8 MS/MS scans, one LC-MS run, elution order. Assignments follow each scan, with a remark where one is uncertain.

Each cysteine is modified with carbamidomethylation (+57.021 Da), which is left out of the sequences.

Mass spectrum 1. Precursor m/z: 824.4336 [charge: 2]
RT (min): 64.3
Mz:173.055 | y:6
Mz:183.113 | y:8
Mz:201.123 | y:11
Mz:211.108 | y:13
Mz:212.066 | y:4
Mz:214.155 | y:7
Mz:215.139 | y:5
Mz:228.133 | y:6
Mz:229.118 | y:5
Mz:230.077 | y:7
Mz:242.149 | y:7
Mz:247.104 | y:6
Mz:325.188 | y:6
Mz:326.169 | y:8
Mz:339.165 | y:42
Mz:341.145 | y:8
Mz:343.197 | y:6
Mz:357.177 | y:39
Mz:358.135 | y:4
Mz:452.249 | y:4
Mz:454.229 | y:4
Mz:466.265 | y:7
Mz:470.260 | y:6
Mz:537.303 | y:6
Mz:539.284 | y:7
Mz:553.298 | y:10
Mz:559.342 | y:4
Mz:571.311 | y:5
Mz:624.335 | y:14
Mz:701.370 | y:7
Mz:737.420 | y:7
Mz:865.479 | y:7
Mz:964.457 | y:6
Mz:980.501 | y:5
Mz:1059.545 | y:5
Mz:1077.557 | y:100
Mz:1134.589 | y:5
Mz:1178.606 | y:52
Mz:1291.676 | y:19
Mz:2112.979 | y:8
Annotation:
| m/z | ion |
|---|---|
| 466.265 | y4 |
| 537.303 | y5 |
| 624.335 | y6 |
| 737.420 | y7 |
| 865.479 | y8 |
| 980.501 | y9 |
| 1077.557 | y10 |
| 539.284 | y10^2 |
| 1178.606 | y11 |
| 229.118 | b2 |
| 357.177 | b3 |
| 470.260 | b4 |
| 571.311 | b5 |
| 1059.545 | y10-H2O |
| 701.370 | y13-H2O^2 |
| 211.108 | b2-H2O |
| 339.165 | b3-H2O |
| 452.249 | b4-H2O |
| 553.298 | b5-H2O |
| 201.123 | a2 |
| 214.155 | internal QI-CO |
| 215.139 | internal IT |
| 228.133 | internal VQ |
| 242.149 | internal QI |
| 325.188 | internal QIT-H2O |
| 341.145 | internal PDQ |
| 343.197 | internal QIT |
| 454.229 | internal PDQI |
Sequences that fit:
* EVQITPDQISAFATK 99%

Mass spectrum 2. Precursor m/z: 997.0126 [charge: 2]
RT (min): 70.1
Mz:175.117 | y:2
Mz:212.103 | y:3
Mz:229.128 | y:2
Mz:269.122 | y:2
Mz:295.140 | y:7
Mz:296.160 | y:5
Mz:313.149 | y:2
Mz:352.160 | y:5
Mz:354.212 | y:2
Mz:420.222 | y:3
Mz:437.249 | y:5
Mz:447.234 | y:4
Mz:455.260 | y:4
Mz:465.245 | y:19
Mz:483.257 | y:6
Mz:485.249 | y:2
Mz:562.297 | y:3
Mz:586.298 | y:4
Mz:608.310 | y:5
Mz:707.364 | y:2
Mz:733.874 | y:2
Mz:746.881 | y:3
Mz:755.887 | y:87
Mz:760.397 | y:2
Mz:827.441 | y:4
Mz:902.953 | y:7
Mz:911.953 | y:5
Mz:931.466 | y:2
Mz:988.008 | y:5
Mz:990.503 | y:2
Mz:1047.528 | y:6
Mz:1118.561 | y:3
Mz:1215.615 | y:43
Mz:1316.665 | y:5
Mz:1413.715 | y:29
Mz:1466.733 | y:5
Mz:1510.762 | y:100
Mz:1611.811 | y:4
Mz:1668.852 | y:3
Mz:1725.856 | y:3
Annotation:
| m/z | ion |
|---|---|
| 175.117 | y1 |
| 485.249 | y3 |
| 586.298 | y4 |
| 827.441 | y7 |
| 990.503 | y8 |
| 1047.528 | y9 |
| 1118.561 | y10 |
| 1215.615 | y11 |
| 608.310 | y11^2 |
| 1316.665 | y12 |
| 1413.715 | y13 |
| 707.364 | y13^2 |
| 1510.762 | y14 |
| 755.887 | y14^2 |
| 1611.811 | y15 |
| 1668.852 | y16 |
| 1725.856 | y17 |
| 911.953 | y18^2 |
| 483.257 | b6 |
| 746.881 | y14-H2O^2 |
| 902.953 | y18-H2O^2 |
| 931.466 | y19-H2O^2 |
| 465.245 | b6-H2O |
| 562.297 | b7-H2O |
| 760.397 | b9-H2O |
| 455.260 | a6 |
| 988.008 | precursor-H2O^2 |
| 212.103 | internal GPG |
| 269.122 | internal GPGG |
| 296.160 | internal TPP |
| 313.149 | internal PGGT |
Sequences that fit:
* LGPGGTPPTPAGYAGLTFYR 99%

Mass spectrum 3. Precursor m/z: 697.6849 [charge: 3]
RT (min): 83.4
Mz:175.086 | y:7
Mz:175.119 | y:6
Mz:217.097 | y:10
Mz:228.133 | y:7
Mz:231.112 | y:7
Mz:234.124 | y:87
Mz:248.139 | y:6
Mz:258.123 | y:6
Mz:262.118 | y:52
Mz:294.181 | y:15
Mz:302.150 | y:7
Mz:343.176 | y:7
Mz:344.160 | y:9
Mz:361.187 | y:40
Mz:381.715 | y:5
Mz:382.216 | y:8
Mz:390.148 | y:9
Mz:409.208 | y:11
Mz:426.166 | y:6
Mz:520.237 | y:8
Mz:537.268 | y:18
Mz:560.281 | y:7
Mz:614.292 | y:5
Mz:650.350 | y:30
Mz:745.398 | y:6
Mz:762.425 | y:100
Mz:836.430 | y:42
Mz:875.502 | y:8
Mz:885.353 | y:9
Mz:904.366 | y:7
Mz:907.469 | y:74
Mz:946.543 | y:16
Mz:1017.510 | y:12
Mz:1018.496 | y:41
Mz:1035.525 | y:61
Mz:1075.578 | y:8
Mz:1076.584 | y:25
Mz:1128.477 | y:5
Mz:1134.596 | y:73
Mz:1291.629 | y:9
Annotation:
| m/z | ion |
|---|---|
| 175.119 | y1 |
| 762.425 | y6 |
| 381.715 | y6^2 |
| 875.502 | y7 |
| 946.543 | y8 |
| 1075.578 | y9 |
| 745.398 | y6-NH3 |
| 258.123 | b2-H2O |
| 390.148 | b3-NH3 |
| 885.353 | b7-H2O |
| 1128.477 | b9-NH3 |
| 248.139 | a2 |
| 426.166 | internal YFD |
Sequences that fit:
* QFMYFDALEALPTNFKR 90%
Apparently also in the isolation window: NFVQAWLQDFK (2+), giving b2 262.118, y2 294.181, b3 361.187, y3 409.208, y4 537.268, b5 560.281, y5 650.350, y6 836.430, y7 907.469, y8 1035.525, y9 1134.596

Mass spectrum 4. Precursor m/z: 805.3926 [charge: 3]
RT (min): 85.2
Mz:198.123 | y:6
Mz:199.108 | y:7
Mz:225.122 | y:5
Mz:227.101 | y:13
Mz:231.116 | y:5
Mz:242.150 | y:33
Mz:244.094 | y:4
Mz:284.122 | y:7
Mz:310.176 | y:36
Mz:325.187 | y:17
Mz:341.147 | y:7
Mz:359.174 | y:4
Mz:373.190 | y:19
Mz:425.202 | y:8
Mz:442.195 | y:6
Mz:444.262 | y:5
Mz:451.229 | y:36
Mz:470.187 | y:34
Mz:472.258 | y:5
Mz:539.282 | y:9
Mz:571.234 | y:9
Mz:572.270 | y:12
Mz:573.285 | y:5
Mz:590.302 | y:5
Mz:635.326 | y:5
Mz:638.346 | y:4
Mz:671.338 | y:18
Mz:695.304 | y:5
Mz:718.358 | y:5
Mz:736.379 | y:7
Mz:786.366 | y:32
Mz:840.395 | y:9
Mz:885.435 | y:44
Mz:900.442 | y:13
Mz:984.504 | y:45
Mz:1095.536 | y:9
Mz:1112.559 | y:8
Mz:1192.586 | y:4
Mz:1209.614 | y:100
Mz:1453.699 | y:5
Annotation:
| m/z | ion |
|---|---|
| 310.176 | y2 |
| 425.202 | y3 |
| 572.270 | y4 |
| 671.338 | y5 |
| 786.366 | y6 |
| 885.435 | y7 |
| 984.504 | y8 |
| 1112.559 | y9 |
| 1209.614 | y10 |
| 242.150 | b2 |
| 373.190 | b3 |
| 472.258 | b4 |
| 635.326 | b5 |
| 1095.536 | y9-NH3 |
| 1192.586 | y10-NH3 |
| 225.122 | b2-NH3 |
| 718.358 | b6-H2O |
| 444.262 | a4 |
| 199.108 | internal TP |
| 227.101 | internal PE |
| 231.116 | internal MV |
| 244.094 | internal EGG |
| 284.122 | internal PEG |
| 325.187 | internal PQV |
| 341.147 | internal PEGG |
| 359.174 | internal QMV |
| 470.187 | internal PEGGE |
| 539.282 | internal PQVVD |
| 638.346 | internal PQVVDV |
Sequences that fit:
* LQMVYTPEGGEPQVVDVFDYK 99%

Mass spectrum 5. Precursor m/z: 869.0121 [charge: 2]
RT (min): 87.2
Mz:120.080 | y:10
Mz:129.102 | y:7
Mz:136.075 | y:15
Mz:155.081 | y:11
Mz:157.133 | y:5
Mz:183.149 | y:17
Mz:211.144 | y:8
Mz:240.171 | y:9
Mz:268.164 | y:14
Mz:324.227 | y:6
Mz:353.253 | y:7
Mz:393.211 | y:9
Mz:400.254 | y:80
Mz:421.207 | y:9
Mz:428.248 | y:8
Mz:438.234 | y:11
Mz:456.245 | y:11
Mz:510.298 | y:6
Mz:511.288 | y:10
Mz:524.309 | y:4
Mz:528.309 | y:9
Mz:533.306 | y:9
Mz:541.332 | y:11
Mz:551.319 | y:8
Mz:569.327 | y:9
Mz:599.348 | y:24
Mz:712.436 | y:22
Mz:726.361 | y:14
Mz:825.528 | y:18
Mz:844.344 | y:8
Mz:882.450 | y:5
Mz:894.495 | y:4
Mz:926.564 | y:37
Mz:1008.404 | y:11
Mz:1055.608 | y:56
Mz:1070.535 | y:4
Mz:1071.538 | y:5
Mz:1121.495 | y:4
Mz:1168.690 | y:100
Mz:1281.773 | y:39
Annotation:
| m/z | ion |
|---|---|
| 1055.608 | y8 |
| 528.309 | y8^2 |
| 1168.690 | y9 |
| 569.327 | b5 |
| 551.319 | b5-H2O |
| 541.332 | a5 |
| 456.245 | internal LNVE |
Sequences that fit:
* LLNVEIPERAKWIR 60%

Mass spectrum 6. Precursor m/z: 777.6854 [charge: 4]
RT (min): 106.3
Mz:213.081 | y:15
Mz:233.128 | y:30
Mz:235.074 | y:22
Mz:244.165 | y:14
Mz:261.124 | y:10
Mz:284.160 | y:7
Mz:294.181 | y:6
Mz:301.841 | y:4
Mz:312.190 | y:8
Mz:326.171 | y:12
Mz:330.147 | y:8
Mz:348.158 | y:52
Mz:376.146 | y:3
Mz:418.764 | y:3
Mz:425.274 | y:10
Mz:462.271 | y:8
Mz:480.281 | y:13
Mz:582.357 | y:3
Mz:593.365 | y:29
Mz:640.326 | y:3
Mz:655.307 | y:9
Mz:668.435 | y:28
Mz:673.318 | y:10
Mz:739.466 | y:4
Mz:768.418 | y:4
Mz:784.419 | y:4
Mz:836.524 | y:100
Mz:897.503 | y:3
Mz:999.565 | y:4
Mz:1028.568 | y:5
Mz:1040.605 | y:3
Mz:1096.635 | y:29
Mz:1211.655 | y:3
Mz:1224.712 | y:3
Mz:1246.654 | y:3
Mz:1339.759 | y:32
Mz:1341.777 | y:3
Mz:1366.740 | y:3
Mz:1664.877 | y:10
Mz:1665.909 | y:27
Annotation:
| m/z | ion |
|---|---|
| 244.165 | y2 |
| 668.435 | y6 |
| 739.466 | y7 |
| 836.524 | y8 |
| 418.764 | y8^2 |
| 1096.635 | y10 |
| 1211.655 | y11 |
| 235.074 | b2 |
| 348.158 | b3 |
| 673.318 | b6 |
| 284.160 | b3-CH4SO |
| 330.147 | b3-H2O |
| 655.307 | b6-H2O |
| 233.128 | internal PY-CO |
| 261.124 | internal PY |
| 294.181 | internal IPT-H2O |
| 312.190 | internal IPT |
| 326.171 | internal IPD |
| 425.274 | internal IPTL |
| 480.281 | internal PAPTI |
| 593.365 | internal PAPTII |
Sequences that fit:
* M(ox)SIPDIPTLFLKPATALADPYPAPTIIPK 90%

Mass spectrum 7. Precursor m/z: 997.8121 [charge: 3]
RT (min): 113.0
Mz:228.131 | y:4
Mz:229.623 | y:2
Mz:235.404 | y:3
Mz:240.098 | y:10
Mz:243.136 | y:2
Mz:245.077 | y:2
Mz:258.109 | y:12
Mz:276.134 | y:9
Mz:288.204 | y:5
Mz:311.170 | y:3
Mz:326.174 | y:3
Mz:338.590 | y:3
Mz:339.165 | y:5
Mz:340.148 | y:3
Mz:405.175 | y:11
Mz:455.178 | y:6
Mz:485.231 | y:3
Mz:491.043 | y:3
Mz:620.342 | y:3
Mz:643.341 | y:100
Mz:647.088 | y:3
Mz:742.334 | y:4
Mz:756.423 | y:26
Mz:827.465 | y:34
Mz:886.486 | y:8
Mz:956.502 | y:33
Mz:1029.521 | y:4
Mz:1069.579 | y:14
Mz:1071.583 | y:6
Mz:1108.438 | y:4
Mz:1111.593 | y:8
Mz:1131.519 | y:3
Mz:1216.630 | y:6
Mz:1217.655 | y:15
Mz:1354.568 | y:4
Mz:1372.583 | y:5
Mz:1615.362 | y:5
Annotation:
| m/z | ion |
|---|---|
| 288.204 | y2 |
| 643.341 | y5 |
| 756.423 | y6 |
| 827.465 | y7 |
| 956.502 | y8 |
| 1069.579 | y9 |
| 258.109 | b2 |
| 485.231 | b4 |
| 742.334 | b6 |
| 240.098 | b2-H2O |
| 339.165 | b3-H2O |
| 340.148 | b3-NH3 |
| 1354.568 | b12-NH3 |
| 276.134 | internal FQ |
| 405.175 | internal FQE |
Sequences that fit:
* EQVQQEGENTEVFQEFLEALPEELR 90%

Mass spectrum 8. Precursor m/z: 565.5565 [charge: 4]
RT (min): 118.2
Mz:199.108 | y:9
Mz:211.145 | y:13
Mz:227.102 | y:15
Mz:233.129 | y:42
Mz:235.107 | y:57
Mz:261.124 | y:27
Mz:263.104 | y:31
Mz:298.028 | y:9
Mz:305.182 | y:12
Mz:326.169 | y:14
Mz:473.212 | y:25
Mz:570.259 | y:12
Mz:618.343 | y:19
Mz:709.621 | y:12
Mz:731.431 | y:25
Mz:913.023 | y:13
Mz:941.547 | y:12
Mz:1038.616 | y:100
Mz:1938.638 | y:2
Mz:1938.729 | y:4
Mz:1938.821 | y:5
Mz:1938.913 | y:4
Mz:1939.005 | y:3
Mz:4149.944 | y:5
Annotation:
| m/z | ion |
|---|---|
| 305.182 | y3 |
| 618.343 | y6 |
| 731.431 | y7 |
| 1038.616 | y10 |
| 263.104 | b2 |
| 235.107 | a2 |
| 199.108 | internal PE-CO |
| 211.145 | internal LP |
| 227.102 | internal PE |
| 233.129 | internal PY-CO |
| 261.124 | internal PY |
| 326.169 | internal PEV |
| 570.259 | internal PEVM(ox)P |
Sequences that fit:
* DFLPYLPEVM(ox)PPLLELASAK 90%

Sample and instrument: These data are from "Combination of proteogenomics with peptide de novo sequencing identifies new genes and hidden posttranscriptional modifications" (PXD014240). Sample origin: Sordaria macrospora. Proteins were subjected to digestion with trypsin.